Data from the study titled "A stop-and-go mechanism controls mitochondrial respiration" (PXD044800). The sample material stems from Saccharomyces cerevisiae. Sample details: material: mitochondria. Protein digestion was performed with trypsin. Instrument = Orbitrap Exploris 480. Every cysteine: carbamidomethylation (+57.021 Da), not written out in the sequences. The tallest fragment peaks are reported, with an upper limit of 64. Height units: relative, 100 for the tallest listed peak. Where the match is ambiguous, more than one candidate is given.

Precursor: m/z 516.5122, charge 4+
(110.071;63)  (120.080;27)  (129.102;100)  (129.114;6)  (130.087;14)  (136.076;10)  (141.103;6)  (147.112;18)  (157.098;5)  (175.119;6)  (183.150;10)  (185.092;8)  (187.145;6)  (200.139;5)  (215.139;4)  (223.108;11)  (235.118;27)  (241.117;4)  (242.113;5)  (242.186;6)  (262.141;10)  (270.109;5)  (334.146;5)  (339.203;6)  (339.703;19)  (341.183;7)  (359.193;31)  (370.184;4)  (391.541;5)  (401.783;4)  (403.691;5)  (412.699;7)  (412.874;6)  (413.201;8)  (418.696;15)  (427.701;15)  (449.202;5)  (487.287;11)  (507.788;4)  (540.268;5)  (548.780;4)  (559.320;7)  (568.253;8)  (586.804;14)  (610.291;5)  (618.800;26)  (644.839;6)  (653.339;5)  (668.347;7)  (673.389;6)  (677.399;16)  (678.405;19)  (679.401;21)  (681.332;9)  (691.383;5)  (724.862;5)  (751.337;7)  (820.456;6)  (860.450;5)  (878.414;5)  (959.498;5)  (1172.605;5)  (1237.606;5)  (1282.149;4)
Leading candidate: HPSYTLKPGDM(+15.99)FSVKPDK
Reliability: very strong
Modifications: oxidation on M11
Molecular formula: C93H143N23O28S
Mass error: +0.2 ppm
Share of listed intensity explained: 62%
Cleavages seen: 9 of 17
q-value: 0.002
Species: Saccharomyces cerevisiae
Residues whose order the peaks leave open: H1-P2, S3-K7, P8-D10, S13-V14
Ions assigned:
(110.071;63)[imm H]  (120.080;27)[imm F]  (129.102;100)[y1-H2O]  (129.114;6)[n/a]  (130.087;14)[y1-NH3]  (136.076;10)[imm Y]  (141.103;6)[n/a]  (147.112;18)[y1]  (157.098;5)[internal PS-CO]  (175.119;6)[n/a]  (183.150;10)[n/a]  (185.092;8)[internal PS]  (187.145;6)[internal TL-CO]  (200.139;5)[n/a]  (215.139;4)[internal TL]  (223.108;11)[n/a]  (235.118;27)[b2]  (241.117;4)[n/a]  (242.113;5)[n/a]  (242.186;6)[internal LK]  (262.141;10)[y2]  (270.109;5)[internal PGD]  (334.146;5)[n/a]  (339.203;6)[n/a]  (339.703;19)[n/a]  (341.183;7)[y3-H2O]  (359.193;31)[y3]  (370.184;4)[n/a]  (391.541;5)[n/a]  (401.783;4)[n/a]  (403.691;5)[n/a]  (412.699;7)[n/a]  (412.874;6)[y11+++]  (413.201;8)[n/a]  (418.696;15)[n/a]  (427.701;15)[n/a]  (449.202;5)[internal PSYT]  (487.287;11)[y4]  (507.788;4)[n/a]  (540.268;5)[b10-NH3++]  (548.780;4)[b10++]  (559.320;7)[n/a]  (568.253;8)[b5-H2O]  (586.804;14)[y11-CH4SO++]  (610.291;5)[y11-NH3++]  (618.800;26)[y11++]  (644.839;6)[n/a]  (653.339;5)[n/a]  (668.347;7)[n/a]  (673.389;6)[y6]  (677.399;16)[n/a]  (678.405;19)[n/a]  (679.401;21)[n/a]  (681.332;9)[b6-H2O]  (691.383;5)[n/a]  (724.862;5)[n/a]  (751.337;7)[n/a]  (820.456;6)[y7]  (860.450;5)[n/a]  (878.414;5)[n/a]  (959.498;5)[n/a]  (1172.605;5)[n/a]  (1237.606;5)[n/a]  (1282.149;4)[n/a]